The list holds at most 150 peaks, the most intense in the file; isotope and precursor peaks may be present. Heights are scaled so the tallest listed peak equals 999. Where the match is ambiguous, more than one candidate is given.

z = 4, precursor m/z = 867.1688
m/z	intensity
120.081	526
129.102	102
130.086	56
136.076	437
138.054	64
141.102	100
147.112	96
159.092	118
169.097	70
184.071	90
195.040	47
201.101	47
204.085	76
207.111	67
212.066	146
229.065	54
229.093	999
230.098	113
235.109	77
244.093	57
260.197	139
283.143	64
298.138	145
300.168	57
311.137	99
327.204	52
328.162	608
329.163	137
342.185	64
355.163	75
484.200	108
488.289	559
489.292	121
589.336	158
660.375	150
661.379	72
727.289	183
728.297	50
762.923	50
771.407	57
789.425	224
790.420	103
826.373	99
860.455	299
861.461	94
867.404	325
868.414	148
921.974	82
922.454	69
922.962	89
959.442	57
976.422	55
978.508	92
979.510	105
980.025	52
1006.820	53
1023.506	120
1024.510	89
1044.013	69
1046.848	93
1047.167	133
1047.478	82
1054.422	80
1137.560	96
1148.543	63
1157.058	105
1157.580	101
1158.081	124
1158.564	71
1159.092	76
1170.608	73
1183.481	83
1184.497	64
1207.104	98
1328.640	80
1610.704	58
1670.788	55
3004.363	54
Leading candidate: NNVPAEGENEVNNELANRMSLFYAEATPMLK
Reliability: highly likely, 90%
Modifications: none | Calculated mass: 3464.6341 Da | Intensity explained: 67% | Backbone bonds with an ion: 14 of 30 | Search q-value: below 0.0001 | Specificity: one end was not made by the enzyme | Order taken from the database: P4-V11, N12-E14, A16-L21, P28-M29
Peak annotations: 229.093 (b2) | 328.162 (b3) | 488.289 (y4) | 120.081 (F immonium) | 136.076 (Y immonium) | 860.455 (y8) | 789.425 (y7) | 589.336 (y5) | 660.375 (y6) | 212.066 (b2-NH3) | 298.138 (PAE internal) | 260.197 (y2) | 329.163 (b3 isotope) | 489.292 (y4 isotope) | 1023.506 (y9) | 230.098 (b2 isotope) | 484.200 (PAEGE internal) | 1157.058 (y20++) | 129.102 (y1-H2O) | 141.102 (PA-CO internal) | 311.137 (b3-NH3) | 147.112 (y1) | 861.461 (y8 isotope) | 1046.848 (y28+++) | 978.508 (y17++) | 1024.510 (y9 isotope) | 921.974 (y16++) | 235.109 (YA internal) | 355.163 (PAEG internal) | 1170.608 (y10) | 661.379 (y6 isotope) | 169.097 (PA internal) | 207.111 (YA-CO internal) | 342.185 (PML internal) | 1148.543 (b21++) | 771.407 (y7-H2O) | 244.093 (EN internal) | 300.168 (a3) | 130.086 (y1-NH3) | 201.101 (a2)

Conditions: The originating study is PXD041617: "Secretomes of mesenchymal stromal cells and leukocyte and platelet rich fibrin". The sample material stems from Homo sapiens. Sample details: material: L-PRF conditioned medium; extract: conditioned medium, 3 kDa ultrafiltration. Peptides were produced with trypsin as the protease. Instrument used: LTQ Orbitrap Elite. Fragmentation used: HCD.